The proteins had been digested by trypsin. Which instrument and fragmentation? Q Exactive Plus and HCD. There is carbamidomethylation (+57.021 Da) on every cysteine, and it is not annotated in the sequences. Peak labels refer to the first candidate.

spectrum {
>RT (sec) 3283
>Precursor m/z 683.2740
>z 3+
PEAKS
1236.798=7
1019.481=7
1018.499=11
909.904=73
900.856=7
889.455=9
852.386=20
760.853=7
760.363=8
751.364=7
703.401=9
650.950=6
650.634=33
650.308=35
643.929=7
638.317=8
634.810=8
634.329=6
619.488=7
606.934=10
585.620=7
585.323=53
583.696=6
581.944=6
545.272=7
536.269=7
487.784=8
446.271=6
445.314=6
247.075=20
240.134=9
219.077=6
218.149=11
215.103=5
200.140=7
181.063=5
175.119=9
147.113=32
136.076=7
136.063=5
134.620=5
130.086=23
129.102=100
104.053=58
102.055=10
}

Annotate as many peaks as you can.
y1 +K = 147.113; y2 +A = 218.149; y4 +KV = 445.314; y6 +EE = 703.401; y8 +GE = 889.455; y9 +E = 1018.499; y11++ +EK = 638.317; y13++ +ED = 760.363; b2 +MD = 247.075; y1-H2O = 129.102; y1-NH3 = 130.086; y2-H2O = 200.140; y13-H2O++ = 751.364; y15-H3PO4++ = 852.386; y16-H3PO4++ = 909.904; a2 = 219.077; imm. E = 102.055; imm. M = 104.053

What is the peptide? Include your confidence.
MDS(ph)DEDEKEGEEEKVAK (prob. 0.99)